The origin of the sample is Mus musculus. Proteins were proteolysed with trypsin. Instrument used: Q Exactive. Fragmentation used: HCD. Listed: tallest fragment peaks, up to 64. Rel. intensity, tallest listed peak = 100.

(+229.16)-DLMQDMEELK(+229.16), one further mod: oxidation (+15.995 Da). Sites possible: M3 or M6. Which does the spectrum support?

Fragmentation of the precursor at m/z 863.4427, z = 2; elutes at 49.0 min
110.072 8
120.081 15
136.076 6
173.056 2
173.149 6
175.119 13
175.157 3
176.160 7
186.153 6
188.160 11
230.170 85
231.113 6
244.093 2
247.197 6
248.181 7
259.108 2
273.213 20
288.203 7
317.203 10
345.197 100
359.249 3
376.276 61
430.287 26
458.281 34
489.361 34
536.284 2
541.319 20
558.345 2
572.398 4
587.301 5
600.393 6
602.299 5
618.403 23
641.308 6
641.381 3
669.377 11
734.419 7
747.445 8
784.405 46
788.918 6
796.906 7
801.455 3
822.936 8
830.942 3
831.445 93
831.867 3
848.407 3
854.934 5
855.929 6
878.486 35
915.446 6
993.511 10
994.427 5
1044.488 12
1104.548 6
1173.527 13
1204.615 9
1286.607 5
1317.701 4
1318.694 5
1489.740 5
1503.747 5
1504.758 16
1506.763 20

A fit to b(5)+ at 848.407, y(5)+ at 878.486 and y(6)+ at 993.511 is obtained with M3 and not with M6. So it is M3: (+229.16)-DLM(+15.99)QDMEELK(+229.16).

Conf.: 0.99
Ions assigned: 345.20 b(1)+ | 831.45 precursor-CH4SO++ | 230.17 whole tag | 376.28 y(1)+ | 784.41 b(5)-CH4SO+ | 878.49 y(5)+ | 458.28 b(2)+ | 489.36 y(2)+ | 430.29 a(2)+ | 618.40 y(3)+ | 541.32 b(3)-CH4SO+ | 1173.53 b(8)-CH4SO+ | 1044.49 b(7)-CH4SO+ | 669.38 b(4)-CH4SO+ | 993.51 y(6)+ | 317.20 a(1)+ | 1204.62 y(8)-CH4SO+ | 747.45 y(4)+ | 600.39 y(3)-H2O+ | 1104.55 y(7)-NH3+ | 915.45 b(6)-CH4SO+ | 587.30 b(3)-H2O+ | 1286.61 b(9)-CH4SO+ | 1318.69 y(9)-CH4SO+ isotope | 854.93 precursor-NH3++ | 1317.70 y(9)-CH4SO+ | 359.25 y(1)-NH3+ | 848.41 b(5)+